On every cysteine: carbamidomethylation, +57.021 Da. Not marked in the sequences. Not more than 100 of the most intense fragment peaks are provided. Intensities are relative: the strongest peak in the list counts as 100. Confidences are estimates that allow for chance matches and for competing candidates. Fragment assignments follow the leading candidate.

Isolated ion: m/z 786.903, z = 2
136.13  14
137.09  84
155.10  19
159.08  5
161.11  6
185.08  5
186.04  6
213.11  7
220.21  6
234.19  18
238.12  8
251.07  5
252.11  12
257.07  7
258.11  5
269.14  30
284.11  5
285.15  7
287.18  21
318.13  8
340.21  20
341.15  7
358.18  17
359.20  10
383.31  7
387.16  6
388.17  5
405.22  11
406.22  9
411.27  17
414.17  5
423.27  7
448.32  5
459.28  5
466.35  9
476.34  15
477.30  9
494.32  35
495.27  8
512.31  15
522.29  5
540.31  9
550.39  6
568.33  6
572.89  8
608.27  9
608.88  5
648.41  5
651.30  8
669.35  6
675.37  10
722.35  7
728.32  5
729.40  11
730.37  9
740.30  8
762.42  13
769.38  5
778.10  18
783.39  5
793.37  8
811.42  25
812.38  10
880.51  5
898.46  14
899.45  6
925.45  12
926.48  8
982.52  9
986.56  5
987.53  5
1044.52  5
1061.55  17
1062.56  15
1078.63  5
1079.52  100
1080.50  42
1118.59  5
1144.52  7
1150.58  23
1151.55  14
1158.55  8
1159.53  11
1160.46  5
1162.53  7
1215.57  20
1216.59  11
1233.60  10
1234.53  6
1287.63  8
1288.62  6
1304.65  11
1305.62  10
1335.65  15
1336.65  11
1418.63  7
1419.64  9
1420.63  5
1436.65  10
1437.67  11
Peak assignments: 155.10 = y_1; 269.14 = y_2; 340.21 = y_3; 411.27 = y_4; 512.31 = y_5; 675.37 = y_6; 762.42 = y_7; 925.45 = y_8; 982.52 = y_9; 1079.52 = y_10; 540.31 = y_10 2+; 1150.58 = y_11; 1335.65 = y_13; 1436.65 = y_14; 238.12 = b_2; 423.27 = b_4; 494.32 = b_5; 648.41 = b_7; 811.42 = b_8; 898.46 = b_9; 1061.55 = b_10; 1162.53 = b_11; 1233.60 = b_12; 1304.65 = b_13; 137.09 = y_1-H2O; 251.07 = y_2-H2O; 252.11 = y_2-NH3; 1419.64 = y_14-NH3; 220.21 = b_2-H2O; 405.22 = b_4-H2O; 476.34 = b_5-H2O; 793.37 = b_8-H2O; 880.51 = b_9-H2O; 1044.52 = b_10-NH3; 1144.52 = b_11-H2O; 1215.57 = b_12-H2O; 1287.63 = b_13-NH3; 466.35 = a_5; 783.39 = a_8; 778.10 = precursor-H2O 2+; 136.13 = immonium Y; 812.38 = b_8 M+1; 899.45 = b_9 M+1; 926.48 = y_8 M+1; 1080.50 = y_10 M+1; 1151.55 = y_11 M+1; 1234.53 = b_12 M+1; 1288.62 = b_13-NH3 M+1; 1305.62 = b_13 M+1; 1336.65 = y_13 M+1; 1420.63 = y_14-NH3 M+1; 1437.67 = y_14 M+1
Best hit: K(+8.01)TGQAPGYSYTAANK(+8.01) - 0.99
Mods: a heavy SILAC label on K1 and a heavy SILAC label on K15; Formula: C56[13C]12H105N15[15N]4O23; Calculated monoisotopic mass: 1571.7915 Da; Matched intensity: 69%; Bonds covered: 13 of 14; Taxon: Homo sapiens; Stretches of unproven order: G3-Q4

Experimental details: The origin of the sample is Homo sapiens. Instrument of acquisition: Orbitrap Fusion. Expect fragment mass errors of up to 0.5 m/z.